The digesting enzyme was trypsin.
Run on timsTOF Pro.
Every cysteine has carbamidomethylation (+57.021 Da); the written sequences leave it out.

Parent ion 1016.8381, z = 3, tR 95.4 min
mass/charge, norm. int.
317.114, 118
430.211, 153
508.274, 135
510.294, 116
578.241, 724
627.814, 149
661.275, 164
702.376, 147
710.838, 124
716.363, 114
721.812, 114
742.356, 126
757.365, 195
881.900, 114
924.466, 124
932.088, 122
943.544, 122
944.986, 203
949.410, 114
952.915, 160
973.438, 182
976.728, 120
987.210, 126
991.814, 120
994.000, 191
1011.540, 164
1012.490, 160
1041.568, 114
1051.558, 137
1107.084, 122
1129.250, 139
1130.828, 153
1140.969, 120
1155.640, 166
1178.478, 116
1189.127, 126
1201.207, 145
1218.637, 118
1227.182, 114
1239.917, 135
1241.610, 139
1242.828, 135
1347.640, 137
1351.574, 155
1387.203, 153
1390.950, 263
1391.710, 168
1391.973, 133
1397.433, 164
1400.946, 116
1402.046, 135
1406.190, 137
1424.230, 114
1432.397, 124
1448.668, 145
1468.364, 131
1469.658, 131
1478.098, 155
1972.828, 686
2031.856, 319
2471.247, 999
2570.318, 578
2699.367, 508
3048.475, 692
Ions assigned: y(7) at 702.376, y(19)²⁺ at 994.000, y(21)²⁺ at 1107.084, y(23) at 2471.247, y(24) at 2570.318, y(25) at 2699.367, b(5) at 578.241, b(8) at 949.410, precursor at 3048.475
Assignment: YDAEVEELLVQWIVAQCGSGVGKPESGK
Confidence in the match: 90%
Runners-up: none in contention
Modifications: only the fixed ones
Formula: C134H210N34O45S
Precursor mass error: +0.5 ppm
Share of listed intensity explained: 33%
Bonds covered: 7 of 27
Residues the ladder does not order: Y1-A3, V10-V21, G22-K28